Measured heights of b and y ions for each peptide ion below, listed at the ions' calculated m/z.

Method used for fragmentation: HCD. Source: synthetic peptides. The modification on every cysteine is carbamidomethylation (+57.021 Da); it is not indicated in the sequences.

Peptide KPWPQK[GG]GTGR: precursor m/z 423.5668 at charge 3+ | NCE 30
175.119, 0.09 = y1
226.155, 0.33 = b2
232.140, 0.07 = y2
316.677, 0.05 = y5++
333.188, 0.18 = y3
390.210, 1.00 = y4
412.234, 0.45 = b3
429.233, 0.58 = y7++
440.245, 0.02 = b6++
509.287, 0.06 = b4
522.273, 0.11 = y8++
570.799, 0.05 = y9++
632.347, 0.27 = y5
637.346, 0.19 = b5
760.406, 0.07 = y6
857.459, 0.23 = y7

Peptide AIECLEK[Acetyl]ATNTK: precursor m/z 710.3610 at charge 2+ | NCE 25
147.113, 0.10 = y1
185.128, 0.61 = b2
248.160, 0.25 = y2
314.171, 0.26 = b3
362.203, 0.35 = y3
417.222, 0.01 = y7++
463.251, 0.60 = y4
473.764, 0.06 = y8++
474.202, 0.25 = b4
534.288, 0.65 = y5
553.779, 0.35 = y9++
587.286, 0.18 = b5
618.300, 0.91 = y10++
674.842, 0.07 = y11++
704.394, 0.61 = y6
716.328, 0.17 = b6
833.436, 1.00 = y7
886.434, 0.19 = b7
946.520, 0.61 = y8
957.471, 0.19 = b8
1058.519, 0.09 = b9
1106.551, 0.77 = y9
1172.562, 0.04 = b10
1235.594, 0.75 = y10
1273.609, 0.06 = b11

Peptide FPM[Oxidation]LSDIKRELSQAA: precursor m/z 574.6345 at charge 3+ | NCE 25
161.092, 0.44 = y2
245.128, 0.15 = b2
289.151, 0.03 = y3
376.183, 0.03 = y4
392.164, 0.03 = b3
451.756, 0.03 = y8++
505.248, 0.03 = b4
508.298, 1.00 = y9++
552.797, 0.03 = b9++
565.812, 0.03 = y10++
609.328, 0.08 = y11++
617.318, 0.02 = b10++
665.870, 0.12 = y12++
673.860, 0.17 = b11++
707.307, 0.44 = b6
717.376, 0.15 = b12++
739.388, 0.47 = y13++
774.410, 0.03 = y7
781.406, 0.73 = b13++
787.914, 0.45 = y14++
816.924, 0.26 = b14++
820.391, 0.03 = b7

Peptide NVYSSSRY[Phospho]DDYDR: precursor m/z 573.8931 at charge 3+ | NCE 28
175.119, 0.06 = y1
214.119, 0.08 = b2
453.209, 0.05 = y3
568.236, 0.04 = y4
585.217, 0.04 = y8++
628.733, 0.08 = y9++
672.249, 0.27 = y10++
753.780, 1.00 = y11++
803.315, 0.02 = y12++

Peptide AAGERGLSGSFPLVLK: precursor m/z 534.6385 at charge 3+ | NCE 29
143.081, 0.20 = b2
147.113, 0.06 = y1
260.197, 0.10 = y2
285.205, 0.16 = y5++
358.739, 0.05 = y6++
359.265, 0.05 = y3
371.696, 0.01 = b8++
400.206, 0.01 = b9++
443.723, 0.02 = b10++
472.349, 0.03 = y4
542.268, 0.02 = b6
565.783, 0.01 = b12++
569.402, 0.45 = y5
637.385, 0.02 = y12++
655.352, 0.08 = b7
701.906, 0.03 = y13++
716.471, 0.08 = y6
730.417, 1.00 = y14++
742.384, 0.04 = b8
765.936, 0.30 = y15++
799.406, 0.04 = b9
803.503, 0.04 = y7
860.524, 0.06 = y8
886.438, 0.08 = b10
947.556, 0.05 = y9
1033.506, 0.03 = b11

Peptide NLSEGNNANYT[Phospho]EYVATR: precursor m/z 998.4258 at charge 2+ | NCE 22
175.119, 0.12 = y1
228.134, 0.22 = b2
276.167, 0.25 = y2
347.204, 0.76 = y3
444.209, 0.07 = b4
446.272, 0.32 = y4
609.336, 0.25 = y5
615.273, 0.09 = b6
729.316, 0.10 = b7
738.378, 0.10 = y6
800.353, 0.13 = b8
841.346, 0.26 = y14++
884.862, 1.00 = y15++
914.396, 0.16 = b9
919.392, 0.22 = y7
941.404, 0.16 = y16++
1077.460, 0.14 = b10
1082.455, 0.22 = y8
1196.498, 0.32 = y9
1267.535, 0.25 = y10
1381.578, 0.17 = y11
1552.643, 0.25 = y13
1649.648, 0.11 = b14

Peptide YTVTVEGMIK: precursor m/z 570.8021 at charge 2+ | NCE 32
147.113, 0.17 = y1
260.197, 0.13 = y2
265.118, 0.49 = b2
391.237, 0.05 = y3
448.259, 0.24 = y4
465.234, 0.03 = b4
577.301, 0.29 = y5
676.370, 0.36 = y6
777.417, 1.00 = y7
876.486, 0.87 = y8
977.534, 0.28 = y9

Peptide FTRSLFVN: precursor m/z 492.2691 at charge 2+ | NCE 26
133.061, 0.66 = y1
232.129, 0.14 = y2
249.123, 0.02 = b2
303.174, 0.02 = b5++
376.708, 0.06 = b6++
379.198, 0.02 = y3
405.224, 0.03 = b3
426.242, 0.03 = b7++
492.257, 0.04 = b4
605.341, 0.24 = b5
735.415, 0.03 = y6
752.409, 1.00 = b6
836.462, 0.02 = y7
851.477, 0.90 = b7

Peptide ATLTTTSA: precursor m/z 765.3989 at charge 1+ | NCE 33
173.092, 0.67 = b2
177.087, 0.53 = y2
278.135, 0.53 = y3
286.176, 0.33 = b3
379.182, 0.21 = y4
387.224, 1.00 = b4
480.230, 0.23 = y5
488.271, 0.14 = b5
589.319, 0.07 = b6

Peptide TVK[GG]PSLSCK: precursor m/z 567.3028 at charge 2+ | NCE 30
147.113, 0.06 = y1
201.123, 0.14 = b2
307.143, 0.05 = y2
394.175, 0.06 = y3
443.261, 0.35 = b3
467.245, 0.53 = y7++
507.260, 0.03 = y4
516.779, 0.05 = y8++
540.314, 0.02 = b4
594.292, 0.05 = y5
627.346, 0.02 = b5
691.344, 1.00 = y6
933.482, 0.34 = y7

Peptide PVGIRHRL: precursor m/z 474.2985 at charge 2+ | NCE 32
197.128, 0.43 = b2
254.150, 0.24 = b3
288.203, 0.14 = y2
376.238, 0.22 = y6++
408.751, 1.00 = b7++
425.262, 0.47 = y3
425.772, 0.16 = y7++
523.335, 0.35 = b5
660.394, 0.37 = b6
751.469, 0.12 = y6

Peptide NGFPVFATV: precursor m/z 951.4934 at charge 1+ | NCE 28
172.072, 0.08 = b2
219.134, 0.08 = y2
319.140, 0.62 = b3
416.193, 0.13 = b4
437.239, 0.10 = y4
515.261, 0.17 = b5
633.361, 1.00 = y6
662.330, 0.13 = b6
733.367, 0.13 = b7
780.429, 0.06 = y7
834.414, 0.05 = b8